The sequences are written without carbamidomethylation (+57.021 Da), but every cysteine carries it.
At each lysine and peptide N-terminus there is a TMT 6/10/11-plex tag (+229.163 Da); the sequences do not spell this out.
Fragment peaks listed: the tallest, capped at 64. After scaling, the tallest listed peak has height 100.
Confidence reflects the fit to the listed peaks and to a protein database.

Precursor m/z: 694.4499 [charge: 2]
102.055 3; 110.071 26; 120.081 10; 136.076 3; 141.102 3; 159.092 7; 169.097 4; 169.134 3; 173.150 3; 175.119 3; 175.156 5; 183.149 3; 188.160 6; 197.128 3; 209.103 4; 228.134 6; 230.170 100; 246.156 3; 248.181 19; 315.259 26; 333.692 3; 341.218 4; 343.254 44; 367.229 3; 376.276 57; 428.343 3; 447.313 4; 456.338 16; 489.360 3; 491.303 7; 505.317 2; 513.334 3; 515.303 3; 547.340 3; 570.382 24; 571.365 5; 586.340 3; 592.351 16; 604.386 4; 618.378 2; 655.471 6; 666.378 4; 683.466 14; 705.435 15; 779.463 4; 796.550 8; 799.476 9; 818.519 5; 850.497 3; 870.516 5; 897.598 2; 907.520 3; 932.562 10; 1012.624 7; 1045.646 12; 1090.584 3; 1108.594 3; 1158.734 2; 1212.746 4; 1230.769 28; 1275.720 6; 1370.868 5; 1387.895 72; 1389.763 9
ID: IINILTDK, confident, 99%
Theoretical neutral mass: 1386.8852 Da | Share of listed intensity explained: 65% | Backbone bonds with an ion: 7 of 7
Explained peaks: 376.276 y_1, 491.303 y_2, 592.351 y_3, 705.435 y_4, 818.519 y_5, 932.562 y_6, 1045.646 y_7, 343.254 b_1, 456.338 b_2, 570.382 b_3, 683.466 b_4, 796.550 b_5, 897.598 b_6, 1012.624 b_7, 315.259 a_1, 428.343 a_2, 655.471 a_4, 1387.895 p, 341.218 INI internal, 230.170 intact tag

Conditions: Sample: Homo sapiens. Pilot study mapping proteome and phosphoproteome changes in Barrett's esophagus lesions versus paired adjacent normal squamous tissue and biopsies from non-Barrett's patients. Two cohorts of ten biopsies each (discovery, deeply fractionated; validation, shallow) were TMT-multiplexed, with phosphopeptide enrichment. Sample conditions: material: esophageal biopsy; multiplexed: Barrett's esophagus, paired adjacent normal and non-Barrett's control biopsies. For digestion, trypsin was used. The experiment used Q Exactive HF-X as its mass spectrometer. Fragment m/z values are singly charged equivalents where a charge could be assigned, and as recorded otherwise.